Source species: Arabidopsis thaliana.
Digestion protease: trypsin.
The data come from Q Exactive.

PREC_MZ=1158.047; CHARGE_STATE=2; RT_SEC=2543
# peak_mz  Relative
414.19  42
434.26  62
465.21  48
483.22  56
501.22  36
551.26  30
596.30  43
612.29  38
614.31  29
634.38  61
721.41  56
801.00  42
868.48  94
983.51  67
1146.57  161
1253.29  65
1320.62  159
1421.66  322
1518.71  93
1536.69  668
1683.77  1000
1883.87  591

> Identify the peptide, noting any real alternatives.
GSSSISLFDTC[Propionamide]YDFSSLSTVK (confidence 90%)

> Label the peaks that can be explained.
  434.26 y4
  614.31 b7-H2O
  634.38 y6
  721.41 y7
  868.48 y8
  983.51 y9
  1146.57 y10
  1320.62 y11
  1421.66 y12
  1536.69 y13
  1683.77 y14
  1883.87 y16

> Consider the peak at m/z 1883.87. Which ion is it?
For m/z 1883.87, the assignment is y16: the last 16 residues (SLFDTCYDFSSLSTVK), charge 1+.

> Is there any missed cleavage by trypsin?
The peptide contains none.

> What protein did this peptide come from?
Protein ASPARTIC PROTEASE IN GUARD CELL 1 (ASPG1, Q9LS40), residues 409 to 429 (shared; other genes: 2).

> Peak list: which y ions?
y4, y6, y7, y8, y9, y10, y11, y12, y13, y14 and y16.